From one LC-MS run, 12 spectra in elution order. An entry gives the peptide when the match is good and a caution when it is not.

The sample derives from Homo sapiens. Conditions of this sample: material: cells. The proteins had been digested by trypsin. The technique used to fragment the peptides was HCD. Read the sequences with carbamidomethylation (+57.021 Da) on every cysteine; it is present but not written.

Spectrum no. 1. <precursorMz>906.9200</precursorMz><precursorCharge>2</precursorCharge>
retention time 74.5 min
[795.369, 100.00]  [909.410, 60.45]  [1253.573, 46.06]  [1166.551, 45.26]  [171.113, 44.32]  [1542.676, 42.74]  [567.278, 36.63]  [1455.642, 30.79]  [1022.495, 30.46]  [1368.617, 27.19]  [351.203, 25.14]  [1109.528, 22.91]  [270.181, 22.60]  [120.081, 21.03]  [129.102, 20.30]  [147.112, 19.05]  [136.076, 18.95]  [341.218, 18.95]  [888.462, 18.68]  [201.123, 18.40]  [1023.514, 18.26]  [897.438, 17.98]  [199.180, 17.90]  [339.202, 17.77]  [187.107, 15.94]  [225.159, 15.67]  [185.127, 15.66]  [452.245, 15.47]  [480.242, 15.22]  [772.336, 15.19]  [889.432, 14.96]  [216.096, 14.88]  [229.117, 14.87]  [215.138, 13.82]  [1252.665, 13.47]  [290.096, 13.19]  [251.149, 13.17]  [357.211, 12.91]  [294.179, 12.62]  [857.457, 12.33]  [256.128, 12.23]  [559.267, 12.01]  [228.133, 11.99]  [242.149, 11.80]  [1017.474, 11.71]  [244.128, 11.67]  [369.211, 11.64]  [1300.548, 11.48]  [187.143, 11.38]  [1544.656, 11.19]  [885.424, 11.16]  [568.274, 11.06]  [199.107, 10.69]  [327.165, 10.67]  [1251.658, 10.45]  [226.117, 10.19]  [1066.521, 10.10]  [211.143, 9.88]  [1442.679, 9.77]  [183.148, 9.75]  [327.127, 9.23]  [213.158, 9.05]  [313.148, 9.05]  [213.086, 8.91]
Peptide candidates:
* IGVSSDSGSINPMSEGFK selected as M+1 (probable, 90%)
Intensity explained: 64%
Backbone bonds with an ion: 15 of 17
Protein: Nuclear pore complex protein Nup153 (NUP153, P49790)
Organism: Homo sapiens
Matched peaks:
795.369	y7
909.410	y8
1253.573	y12
1166.551	y11
171.113	b2
1542.676	y15
567.278	y5
1455.642	y14
1022.495	y9
1368.617	y13
351.203	y3
1109.528	y10
270.181	b3
120.081	immonium F
129.102	y1-H2O
147.112	y1
201.123	int SI
339.202	b4-H2O
187.107	int VS
480.242	y4
772.336	b9-H2O
290.096	int SSD
357.211	b4
294.179	y2
559.267	b6
228.133	int IN
1017.474	b11
244.128	int GVS
885.424	b10-H2O
226.117	int GVS-H2O

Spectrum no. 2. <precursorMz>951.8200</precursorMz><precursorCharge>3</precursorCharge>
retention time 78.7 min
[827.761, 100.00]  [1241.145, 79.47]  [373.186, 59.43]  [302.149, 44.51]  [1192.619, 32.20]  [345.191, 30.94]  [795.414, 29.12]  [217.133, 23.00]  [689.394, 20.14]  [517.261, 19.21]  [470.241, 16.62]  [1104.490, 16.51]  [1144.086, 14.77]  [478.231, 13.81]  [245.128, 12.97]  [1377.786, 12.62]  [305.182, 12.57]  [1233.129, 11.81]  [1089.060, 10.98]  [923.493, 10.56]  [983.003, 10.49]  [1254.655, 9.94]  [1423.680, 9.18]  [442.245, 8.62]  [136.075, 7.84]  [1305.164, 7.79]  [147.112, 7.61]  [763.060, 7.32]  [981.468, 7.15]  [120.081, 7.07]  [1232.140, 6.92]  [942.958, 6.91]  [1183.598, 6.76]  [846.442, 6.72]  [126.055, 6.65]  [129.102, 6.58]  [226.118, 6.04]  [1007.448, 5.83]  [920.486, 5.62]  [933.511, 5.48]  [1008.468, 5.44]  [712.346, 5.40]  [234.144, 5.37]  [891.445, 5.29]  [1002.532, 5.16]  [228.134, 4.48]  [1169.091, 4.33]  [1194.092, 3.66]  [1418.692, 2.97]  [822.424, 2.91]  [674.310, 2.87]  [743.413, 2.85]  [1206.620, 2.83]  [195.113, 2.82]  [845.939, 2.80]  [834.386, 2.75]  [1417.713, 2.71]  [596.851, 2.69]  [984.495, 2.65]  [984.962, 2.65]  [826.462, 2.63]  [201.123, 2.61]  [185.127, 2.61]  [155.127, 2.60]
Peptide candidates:
* PFGAPPPADSAPQQN[Deamidated]GQPLRPLVPDASK (probable, 90%)
Intensity explained: 61%
Backbone bonds with an ion: 14 of 27
Protein: PDZ and LIM domain protein 7 (PDLIM7, Q9NR12)
Organism: Homo sapiens
Matched peaks:
1241.145	y24++
373.186	b4
302.149	b3
1192.619	y23++
345.191	a4
217.133	a2
689.394	y13++
517.261	y5
470.241	b5
1144.086	y22++
478.231	int PPPAD
245.128	b2
1377.786	y13
305.182	y3
923.493	y17++
442.245	a5
1305.164	y26++
147.112	y1
120.081	immonium F
1232.140	y24-H2O++
1183.598	y23-H2O++
129.102	y1-H2O
226.118	int PQ
1008.468	b11
234.144	y2
1002.532	y19++
1169.091	b23++
195.113	int PP
596.851	y11++
826.462	y8

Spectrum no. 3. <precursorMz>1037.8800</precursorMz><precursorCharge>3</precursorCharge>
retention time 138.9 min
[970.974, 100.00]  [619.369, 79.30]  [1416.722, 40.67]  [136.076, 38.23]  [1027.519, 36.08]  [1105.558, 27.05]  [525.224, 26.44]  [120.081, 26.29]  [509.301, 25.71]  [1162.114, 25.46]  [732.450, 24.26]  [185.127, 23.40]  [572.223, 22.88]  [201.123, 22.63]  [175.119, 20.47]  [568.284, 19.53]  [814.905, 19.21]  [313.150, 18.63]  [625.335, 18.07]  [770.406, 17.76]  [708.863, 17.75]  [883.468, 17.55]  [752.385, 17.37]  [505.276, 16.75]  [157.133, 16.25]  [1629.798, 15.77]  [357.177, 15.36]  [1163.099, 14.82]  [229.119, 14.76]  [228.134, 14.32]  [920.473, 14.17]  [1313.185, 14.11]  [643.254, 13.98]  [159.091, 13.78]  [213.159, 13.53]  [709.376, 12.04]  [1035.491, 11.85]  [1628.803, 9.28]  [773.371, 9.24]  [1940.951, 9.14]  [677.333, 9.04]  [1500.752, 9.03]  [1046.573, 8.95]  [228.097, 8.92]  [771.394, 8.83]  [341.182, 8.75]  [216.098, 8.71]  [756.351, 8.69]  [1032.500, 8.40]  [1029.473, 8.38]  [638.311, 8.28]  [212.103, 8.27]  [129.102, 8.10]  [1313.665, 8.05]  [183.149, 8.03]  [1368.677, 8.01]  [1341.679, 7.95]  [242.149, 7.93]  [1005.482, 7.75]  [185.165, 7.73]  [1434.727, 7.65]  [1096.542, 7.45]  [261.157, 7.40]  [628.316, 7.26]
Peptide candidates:
* GTSLQSTILGVIPNTPDPASDAQDLPPLHR selected as M+1 (probable, 90%)
Intensity explained: 54%
Backbone bonds with an ion: 10 of 29
Protein: Lon protease homolog 2, peroxisomal (LONP2, Q86WA8)
Organism: Homo sapiens
Matched peaks:
970.974	y18++
619.369	y5
1416.722	y13
1027.519	y19++
1105.558	y21++
1162.114	y22++
732.450	y6
201.123	int SL
175.119	y1
814.905	y15++
313.150	int PNT
770.406	b8-H2O
708.863	y13++
1629.798	y15 M+1
357.177	int QDL
229.119	int DL
213.159	int VI
1628.803	y15
1940.951	y18
1046.573	y9
228.097	b3-H2O
771.394	b8-NH3
341.182	b4-H2O
216.098	int QS
212.103	int PN
242.149	int LQ
185.165	int VI-CO

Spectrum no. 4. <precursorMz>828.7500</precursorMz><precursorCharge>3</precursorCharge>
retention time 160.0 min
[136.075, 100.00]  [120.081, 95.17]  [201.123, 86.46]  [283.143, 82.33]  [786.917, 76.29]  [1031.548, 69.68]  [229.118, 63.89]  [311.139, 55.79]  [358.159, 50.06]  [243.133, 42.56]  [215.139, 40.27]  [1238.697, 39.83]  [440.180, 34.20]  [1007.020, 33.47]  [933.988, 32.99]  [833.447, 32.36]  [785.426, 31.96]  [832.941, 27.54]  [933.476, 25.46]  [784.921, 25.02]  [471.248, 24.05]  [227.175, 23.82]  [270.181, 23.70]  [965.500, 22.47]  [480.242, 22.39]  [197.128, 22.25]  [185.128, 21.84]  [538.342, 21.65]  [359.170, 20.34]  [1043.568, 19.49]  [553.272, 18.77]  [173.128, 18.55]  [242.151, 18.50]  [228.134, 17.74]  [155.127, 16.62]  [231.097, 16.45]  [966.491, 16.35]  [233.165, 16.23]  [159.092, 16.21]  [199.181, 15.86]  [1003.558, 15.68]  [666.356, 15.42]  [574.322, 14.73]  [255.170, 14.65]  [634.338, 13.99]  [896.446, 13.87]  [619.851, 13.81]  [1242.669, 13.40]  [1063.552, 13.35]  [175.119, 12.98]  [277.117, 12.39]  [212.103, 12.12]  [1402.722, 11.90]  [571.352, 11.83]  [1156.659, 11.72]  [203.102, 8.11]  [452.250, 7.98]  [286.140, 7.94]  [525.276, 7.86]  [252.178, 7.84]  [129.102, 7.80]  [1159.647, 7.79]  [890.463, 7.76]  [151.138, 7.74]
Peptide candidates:
* DLELFSNPFNFKPEYAPISVR selected as M+1 (favoured, 65%)
* DLELFSN[Deamidated]PFNFKPEYAPISVR (outside chance, 15%)
* DLELFSNPFN[Deamidated]FKPEYAPISVR (outside chance, 10%)
Protein: EPM2A-interacting protein 1 (EPM2AIP1, Q7L775)
Organism: Homo sapiens
Matched peaks under the best match:
136.075	immonium Y
120.081	immonium F
201.123	a2
1031.548	y9
229.118	b2
358.159	b3
1007.020	y17++
833.447	y14++ M+1
832.941	y14++
933.476	y16++
471.248	b4
359.170	int NPF
1063.552	y18++
175.119	y1
571.352	y5
1159.647	y10

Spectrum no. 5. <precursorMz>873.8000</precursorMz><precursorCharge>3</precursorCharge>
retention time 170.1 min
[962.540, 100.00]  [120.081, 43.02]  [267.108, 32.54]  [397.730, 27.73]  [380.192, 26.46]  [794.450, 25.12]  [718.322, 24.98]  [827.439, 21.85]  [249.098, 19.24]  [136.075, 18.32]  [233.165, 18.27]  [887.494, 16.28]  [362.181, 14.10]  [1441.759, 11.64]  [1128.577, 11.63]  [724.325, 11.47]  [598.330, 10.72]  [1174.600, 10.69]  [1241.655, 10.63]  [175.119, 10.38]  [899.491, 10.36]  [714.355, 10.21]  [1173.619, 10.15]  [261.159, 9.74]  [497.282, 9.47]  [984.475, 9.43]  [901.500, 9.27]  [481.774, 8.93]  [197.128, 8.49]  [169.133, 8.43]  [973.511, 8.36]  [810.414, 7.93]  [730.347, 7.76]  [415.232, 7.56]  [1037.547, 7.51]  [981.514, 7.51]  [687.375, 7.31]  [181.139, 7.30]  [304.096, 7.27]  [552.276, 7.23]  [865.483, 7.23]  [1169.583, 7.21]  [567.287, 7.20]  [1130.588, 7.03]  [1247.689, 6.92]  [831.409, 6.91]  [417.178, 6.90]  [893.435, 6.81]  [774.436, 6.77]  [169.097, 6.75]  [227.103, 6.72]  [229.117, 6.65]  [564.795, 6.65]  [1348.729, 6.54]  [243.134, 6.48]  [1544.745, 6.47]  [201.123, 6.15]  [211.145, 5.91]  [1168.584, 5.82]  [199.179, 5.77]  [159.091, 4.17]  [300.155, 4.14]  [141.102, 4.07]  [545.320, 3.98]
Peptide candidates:
* PGVNAQFLPGFLMGDLPAPVTPQPR (secure, 99%)
Intensity explained: 55%
Backbone bonds with an ion: 13 of 24
Protein: Nucleoporin NUP35 (NUP35, Q8NFH5)
Organism: Homo sapiens
Matched peaks:
962.540	y9
120.081	immonium F
397.730	y7++
794.450	y7
827.439	b8
233.165	int FL-CO
1128.577	b11
598.330	y5
1241.655	b12
175.119	y1
714.355	b7
1173.619	y11-NH3
261.159	int FL
497.282	y4
481.774	y9++
197.128	int PV
169.133	int PV-CO
810.414	b8-NH3
415.232	int FLPG
981.514	b10
304.096	int MGD
865.483	y8
567.287	b6
417.178	int LMGD
169.097	int PA
229.117	int DL
1544.745	b15
201.123	int VT
211.145	int LP
141.102	int PA-CO

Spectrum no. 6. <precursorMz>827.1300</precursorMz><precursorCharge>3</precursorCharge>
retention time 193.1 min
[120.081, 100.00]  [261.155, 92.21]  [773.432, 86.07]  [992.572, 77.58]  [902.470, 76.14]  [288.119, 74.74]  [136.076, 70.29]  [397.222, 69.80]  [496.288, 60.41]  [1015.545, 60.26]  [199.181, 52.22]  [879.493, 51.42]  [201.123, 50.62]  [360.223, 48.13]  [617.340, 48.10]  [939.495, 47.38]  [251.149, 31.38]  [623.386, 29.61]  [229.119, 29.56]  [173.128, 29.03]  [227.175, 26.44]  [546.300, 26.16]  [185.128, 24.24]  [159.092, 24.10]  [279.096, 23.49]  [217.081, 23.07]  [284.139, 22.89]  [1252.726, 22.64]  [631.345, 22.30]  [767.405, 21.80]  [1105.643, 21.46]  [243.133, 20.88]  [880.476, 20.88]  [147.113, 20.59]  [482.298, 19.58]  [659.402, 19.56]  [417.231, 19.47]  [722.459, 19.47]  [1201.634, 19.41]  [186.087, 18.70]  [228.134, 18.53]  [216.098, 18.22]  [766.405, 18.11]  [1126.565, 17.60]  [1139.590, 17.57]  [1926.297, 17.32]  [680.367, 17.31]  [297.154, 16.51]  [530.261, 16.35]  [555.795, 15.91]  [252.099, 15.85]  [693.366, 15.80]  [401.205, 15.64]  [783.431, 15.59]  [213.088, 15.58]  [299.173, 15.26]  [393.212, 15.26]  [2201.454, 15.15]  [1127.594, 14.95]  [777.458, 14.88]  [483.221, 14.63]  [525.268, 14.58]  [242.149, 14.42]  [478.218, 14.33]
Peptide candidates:
* ILPWLVSQLDLGQLEGVAWVNK selected as M+1 (favoured, 80%)
* ILPWLVSQLDLGQ[Deamidated]LEGVAWVNK (outside chance, 10%)
Protein: Interferon regulatory factor 3 (IRF3, Q14653)
Organism: Homo sapiens
Matched peaks under the best match:
261.155	y2
773.432	y7
902.470	y8
397.222	int LPW
496.288	int PWLV
1015.545	y9
199.181	a2
360.223	y3
617.340	y5
623.386	b5
227.175	b2
546.300	y4
159.092	immonium W
147.113	y1
722.459	b6
228.134	int GVA
299.173	int LGQ

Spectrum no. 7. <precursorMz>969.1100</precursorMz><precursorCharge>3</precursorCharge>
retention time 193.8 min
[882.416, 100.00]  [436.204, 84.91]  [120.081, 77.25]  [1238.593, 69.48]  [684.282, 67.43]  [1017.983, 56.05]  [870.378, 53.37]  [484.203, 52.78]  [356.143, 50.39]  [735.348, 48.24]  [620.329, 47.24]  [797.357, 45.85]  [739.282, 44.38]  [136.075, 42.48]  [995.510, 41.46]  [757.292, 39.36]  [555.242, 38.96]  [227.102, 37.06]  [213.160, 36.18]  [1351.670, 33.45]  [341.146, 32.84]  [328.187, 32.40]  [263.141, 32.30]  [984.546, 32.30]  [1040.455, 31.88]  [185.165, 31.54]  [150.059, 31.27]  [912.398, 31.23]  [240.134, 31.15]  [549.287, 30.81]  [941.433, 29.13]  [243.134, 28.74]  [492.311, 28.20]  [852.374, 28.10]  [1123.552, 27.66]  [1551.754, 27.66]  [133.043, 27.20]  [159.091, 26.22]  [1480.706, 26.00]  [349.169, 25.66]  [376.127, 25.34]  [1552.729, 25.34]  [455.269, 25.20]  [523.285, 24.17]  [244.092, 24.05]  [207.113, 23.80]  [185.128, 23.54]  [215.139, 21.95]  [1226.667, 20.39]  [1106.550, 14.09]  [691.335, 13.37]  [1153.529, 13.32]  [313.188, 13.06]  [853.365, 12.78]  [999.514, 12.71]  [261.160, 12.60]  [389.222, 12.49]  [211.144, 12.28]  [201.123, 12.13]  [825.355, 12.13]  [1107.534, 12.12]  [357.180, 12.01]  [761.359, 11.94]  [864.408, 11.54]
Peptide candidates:
* SFCSQFLPEEQAEIDQLFDALSSDK selected as M+1 (probable, 90%)
Intensity explained: 66%
Backbone bonds with an ion: 14 of 24
Protein: MTOR-associated protein MEAK7 (MEAK7, Q6P9B6)
Organism: Homo sapiens
Matched peaks:
882.416	y8
436.204	y4
120.081	immonium F
1238.593	y11
684.282	int PEEQAE
1017.983	y18++
870.378	b7
484.203	int PEEQ
356.143	int PEE
735.348	y7
620.329	y6
739.282	b6-H2O
995.510	y9
757.292	b6
555.242	int PEEQA
227.102	int PE
1351.670	y12
549.287	y5
243.134	int EI
852.374	b7-H2O
1123.552	y10
1551.754	y14
133.043	immonium C(cam)
1480.706	y13
349.169	y3
376.127	int CSQ
244.092	int DQ
207.113	a2
185.128	int AL
215.139	int EI-CO
1106.550	y10-NH3
853.365	b7-NH3
261.160	int FL
211.144	int LP
201.123	int LS
864.408	y8-H2O

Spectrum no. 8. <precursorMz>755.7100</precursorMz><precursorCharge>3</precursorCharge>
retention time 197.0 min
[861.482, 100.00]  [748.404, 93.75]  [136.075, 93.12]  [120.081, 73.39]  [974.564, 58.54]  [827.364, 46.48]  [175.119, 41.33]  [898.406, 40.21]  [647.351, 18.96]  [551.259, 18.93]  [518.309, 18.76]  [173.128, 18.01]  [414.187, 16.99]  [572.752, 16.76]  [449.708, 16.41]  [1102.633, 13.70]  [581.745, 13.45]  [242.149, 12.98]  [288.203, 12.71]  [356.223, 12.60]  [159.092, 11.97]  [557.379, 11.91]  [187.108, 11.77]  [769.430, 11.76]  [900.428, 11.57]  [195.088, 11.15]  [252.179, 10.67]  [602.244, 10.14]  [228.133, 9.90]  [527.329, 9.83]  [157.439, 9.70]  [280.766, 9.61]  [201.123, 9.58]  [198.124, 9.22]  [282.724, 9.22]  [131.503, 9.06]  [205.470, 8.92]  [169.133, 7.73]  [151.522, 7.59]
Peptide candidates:
* GHAADVFEAYTQLLTEMVLR selected as M+1 (favoured, 75%)
* GHAADVFEAYTQ[Deamidated]LLTEMVLR (outside chance, 15%)
Protein: E3 ubiquitin-protein ligase UBR4 (UBR4, Q5T4S7)
Organism: Homo sapiens
Matched peaks under the best match:
861.482	y7
748.404	y6
136.075	immonium Y
120.081	immonium F
974.564	y8
827.364	b8
175.119	y1
898.406	b9
647.351	y5
551.259	b6
518.309	y4
414.187	b8++
572.752	b11-H2O++
449.708	b9++
1102.633	y9
242.149	int QL
288.203	y2
195.088	b2

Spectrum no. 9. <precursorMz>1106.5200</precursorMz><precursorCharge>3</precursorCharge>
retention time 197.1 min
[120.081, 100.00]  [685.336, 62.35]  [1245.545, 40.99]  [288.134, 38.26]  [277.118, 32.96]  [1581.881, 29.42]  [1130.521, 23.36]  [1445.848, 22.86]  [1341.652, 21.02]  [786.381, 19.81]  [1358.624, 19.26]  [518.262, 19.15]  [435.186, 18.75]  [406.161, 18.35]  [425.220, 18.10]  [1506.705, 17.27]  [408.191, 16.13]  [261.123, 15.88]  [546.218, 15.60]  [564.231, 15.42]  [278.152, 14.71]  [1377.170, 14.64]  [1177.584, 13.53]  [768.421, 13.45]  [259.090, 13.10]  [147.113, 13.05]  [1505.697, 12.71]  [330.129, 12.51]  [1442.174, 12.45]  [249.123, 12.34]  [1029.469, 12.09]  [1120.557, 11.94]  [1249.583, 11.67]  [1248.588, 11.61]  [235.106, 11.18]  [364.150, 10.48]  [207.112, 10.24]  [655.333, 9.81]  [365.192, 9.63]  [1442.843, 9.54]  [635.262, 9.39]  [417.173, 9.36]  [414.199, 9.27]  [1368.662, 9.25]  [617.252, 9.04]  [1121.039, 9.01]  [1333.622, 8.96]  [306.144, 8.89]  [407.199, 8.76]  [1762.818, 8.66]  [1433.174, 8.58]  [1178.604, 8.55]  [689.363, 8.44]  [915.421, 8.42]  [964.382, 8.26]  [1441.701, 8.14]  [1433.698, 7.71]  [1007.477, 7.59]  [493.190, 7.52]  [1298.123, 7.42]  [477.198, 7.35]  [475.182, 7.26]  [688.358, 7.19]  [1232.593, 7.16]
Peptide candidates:
* ASFEEASNQLINHIEQFLDTNETPYFMK selected as M+1 (probable, 90%)
Intensity explained: 78%
Backbone bonds with an ion: 19 of 27
Protein: X-ray repair cross-complementing protein 5 (XRCC5, P13010)
Organism: Homo sapiens
Matched peaks:
120.081	immonium F
685.336	y5
1245.545	y10
288.134	b3-H2O
277.118	int FE
1130.521	y9
1341.652	y22++
786.381	y6
1358.624	y11
518.262	int IEQF
435.186	b4
406.161	int FEE
425.220	y3
1506.705	y12 M+1
408.191	y3-NH3
261.123	y2-NH3
546.218	b5-H2O
564.231	b5
278.152	y2
1377.170	y23++
259.090	int EE
147.113	y1
1505.697	y12
330.129	int EEA
249.123	int FE-CO
1029.469	y8
1120.557	y18++
235.106	int SF
364.150	int SFE
207.112	int SF-CO
365.192	int INH
635.262	b6
417.173	b4-H2O
1368.662	y23-NH3++
617.252	b6-H2O
306.144	b3
1762.818	y14
1433.174	y24-NH3++
915.421	y7
964.382	b9
1441.701	y24++
493.190	int SFEE
1298.123	y21++
477.198	int FEEA
1232.593	y20-NH3++

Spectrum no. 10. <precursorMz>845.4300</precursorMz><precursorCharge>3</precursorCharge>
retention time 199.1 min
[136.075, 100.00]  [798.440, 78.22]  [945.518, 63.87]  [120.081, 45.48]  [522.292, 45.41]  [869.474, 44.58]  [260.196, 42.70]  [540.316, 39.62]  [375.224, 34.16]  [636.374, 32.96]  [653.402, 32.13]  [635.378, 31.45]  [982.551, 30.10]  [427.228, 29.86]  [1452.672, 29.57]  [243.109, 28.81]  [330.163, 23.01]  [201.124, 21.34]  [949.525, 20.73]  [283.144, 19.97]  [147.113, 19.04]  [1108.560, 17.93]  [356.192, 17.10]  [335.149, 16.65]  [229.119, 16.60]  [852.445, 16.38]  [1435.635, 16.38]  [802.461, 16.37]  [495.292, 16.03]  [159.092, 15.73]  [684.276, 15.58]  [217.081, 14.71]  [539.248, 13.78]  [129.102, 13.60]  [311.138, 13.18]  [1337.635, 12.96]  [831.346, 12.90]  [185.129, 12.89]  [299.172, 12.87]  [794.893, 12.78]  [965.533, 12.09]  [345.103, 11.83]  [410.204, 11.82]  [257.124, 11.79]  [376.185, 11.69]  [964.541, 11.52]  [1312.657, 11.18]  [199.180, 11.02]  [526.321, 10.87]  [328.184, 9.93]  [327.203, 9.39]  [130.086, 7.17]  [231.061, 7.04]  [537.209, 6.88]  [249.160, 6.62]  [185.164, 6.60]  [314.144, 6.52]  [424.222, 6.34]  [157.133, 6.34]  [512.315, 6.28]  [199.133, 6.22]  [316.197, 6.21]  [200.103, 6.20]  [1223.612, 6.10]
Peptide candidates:
* LANQLLTDLVDDNYFYLFDLK selected as M+1 (probable, 90%)
Intensity explained: 81%
Backbone bonds with an ion: 17 of 20
Protein: Pre-mRNA-processing-splicing factor 8 (PRPF8, Q6P2Q9)
Organism: Homo sapiens
Matched peaks:
136.075	immonium Y
798.440	y6
945.518	y7
120.081	immonium F
522.292	y4
869.474	b8
260.196	y2
540.316	b5
375.224	y3
636.374	b6-NH3
653.402	b6
635.378	y5
982.551	b9
427.228	b4
1452.672	y11
243.109	int NQ
201.124	int DL-CO
283.144	int YF-CO
147.113	y1
1108.560	y8
356.192	int NQL
229.119	int DL
852.445	b8-NH3
1435.635	y11-NH3
217.081	int TD
539.248	int YLFD
129.102	y1-H2O
311.138	int YF
1337.635	y10
185.129	b2
299.172	b3
965.533	b9-NH3
345.103	int DDN
410.204	b4-NH3
376.185	int LFD
964.541	b9-H2O
328.184	int DLV
130.086	y1-NH3
231.061	int DD
314.144	int ANQ
424.222	int FYL
157.133	a2
512.315	a5

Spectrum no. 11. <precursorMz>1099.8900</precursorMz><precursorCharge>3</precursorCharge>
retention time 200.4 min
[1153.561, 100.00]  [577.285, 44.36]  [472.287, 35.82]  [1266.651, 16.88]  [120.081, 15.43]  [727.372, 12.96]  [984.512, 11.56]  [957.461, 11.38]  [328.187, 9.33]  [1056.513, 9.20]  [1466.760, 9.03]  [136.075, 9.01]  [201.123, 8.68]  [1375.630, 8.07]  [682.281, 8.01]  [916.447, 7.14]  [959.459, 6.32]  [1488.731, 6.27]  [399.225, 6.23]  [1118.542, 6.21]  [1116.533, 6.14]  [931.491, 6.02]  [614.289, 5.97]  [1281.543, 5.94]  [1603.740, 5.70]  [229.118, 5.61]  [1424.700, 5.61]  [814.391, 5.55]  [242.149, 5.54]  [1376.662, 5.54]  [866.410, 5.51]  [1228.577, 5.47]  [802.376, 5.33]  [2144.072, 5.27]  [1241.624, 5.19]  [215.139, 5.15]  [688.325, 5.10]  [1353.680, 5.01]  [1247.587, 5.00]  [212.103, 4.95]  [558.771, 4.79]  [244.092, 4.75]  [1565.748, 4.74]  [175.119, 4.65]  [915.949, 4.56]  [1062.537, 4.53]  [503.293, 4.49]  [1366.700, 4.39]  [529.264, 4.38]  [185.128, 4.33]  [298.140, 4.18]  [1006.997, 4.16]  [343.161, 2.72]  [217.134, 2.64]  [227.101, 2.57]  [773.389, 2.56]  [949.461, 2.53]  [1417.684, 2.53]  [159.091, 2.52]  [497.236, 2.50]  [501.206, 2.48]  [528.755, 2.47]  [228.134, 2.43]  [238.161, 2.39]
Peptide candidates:
* DRNDLLSGIDEFLDQVTVLPPGEWDPSIR selected as M+1 (probable, 90%)
Intensity explained: 74%
Backbone bonds with an ion: 18 of 28
Protein: Sodium bicarbonate cotransporter 3 (SLC4A7, Q9Y6M7)
Organism: Homo sapiens
Matched peaks:
1153.561	y10
577.285	y10++
472.287	y4
1266.651	y11
120.081	immonium F
727.372	b6
984.512	b9
957.461	b17-H2O++
1056.513	y9
1466.760	y13
201.123	int LS
1375.630	b12
682.281	int PPGEWD
916.447	b16++ M+1
959.459	y8
1488.731	b13
614.289	b5
1603.740	b14
229.118	int DL
814.391	b7
866.410	b15++
1228.577	b11
802.376	b14++
2144.072	b19
688.325	b12++
244.092	int DQ
175.119	y1
915.949	b16++
1006.997	b18-H2O++
343.161	int NDL
773.389	y6
159.091	immonium W
501.206	b4
528.755	y9++
228.134	y4-NH3++

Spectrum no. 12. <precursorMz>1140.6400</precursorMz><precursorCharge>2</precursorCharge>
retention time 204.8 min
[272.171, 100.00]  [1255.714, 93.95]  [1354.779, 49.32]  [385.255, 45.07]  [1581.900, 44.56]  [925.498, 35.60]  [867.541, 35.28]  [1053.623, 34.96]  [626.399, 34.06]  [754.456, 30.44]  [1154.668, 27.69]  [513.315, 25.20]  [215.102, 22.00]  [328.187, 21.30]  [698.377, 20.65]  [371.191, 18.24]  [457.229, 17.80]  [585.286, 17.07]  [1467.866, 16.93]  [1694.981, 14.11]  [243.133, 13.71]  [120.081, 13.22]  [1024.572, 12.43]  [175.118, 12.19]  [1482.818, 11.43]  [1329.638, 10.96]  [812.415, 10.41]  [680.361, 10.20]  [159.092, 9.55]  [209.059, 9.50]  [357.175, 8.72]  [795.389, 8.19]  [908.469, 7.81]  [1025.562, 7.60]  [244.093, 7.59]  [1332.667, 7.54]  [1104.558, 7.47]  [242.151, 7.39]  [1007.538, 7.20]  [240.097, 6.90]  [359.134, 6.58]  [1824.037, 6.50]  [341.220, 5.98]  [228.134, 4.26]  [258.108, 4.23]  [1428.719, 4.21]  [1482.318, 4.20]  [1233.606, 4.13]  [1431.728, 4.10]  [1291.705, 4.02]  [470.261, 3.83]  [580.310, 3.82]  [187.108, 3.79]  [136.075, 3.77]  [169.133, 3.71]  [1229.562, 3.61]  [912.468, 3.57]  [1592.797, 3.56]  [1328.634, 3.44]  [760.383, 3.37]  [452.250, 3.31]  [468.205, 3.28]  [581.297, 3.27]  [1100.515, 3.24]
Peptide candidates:
* DVIEQLNLVTTWLQLQIPR selected as M+1 (probable, 90%)
Intensity explained: 84%
Backbone bonds with an ion: 17 of 18
Protein: Proteasome activator complex subunit 1 (PSME1, Q06323)
Organism: Homo sapiens
Matched peaks:
272.171	y2
1255.714	y10
1354.779	y11
385.255	y3
1581.900	y13
925.498	b8
867.541	y7
1053.623	y8
626.399	y5
754.456	y6
1154.668	y9
513.315	y4
215.102	b2
328.187	b3
698.377	b6
371.191	int IEQ
457.229	b4
585.286	b5
1467.866	y12
1694.981	y14
243.133	int IE
1024.572	b9
175.118	y1
812.415	b7
680.361	b6-H2O
159.092	immonium W
795.389	b7-NH3
908.469	b8-NH3
242.151	int QL
1007.538	b9-NH3
240.097	int EQ-H2O
341.220	int LNL
228.134	int LN
258.108	int EQ
470.261	int VIEQ
187.108	a2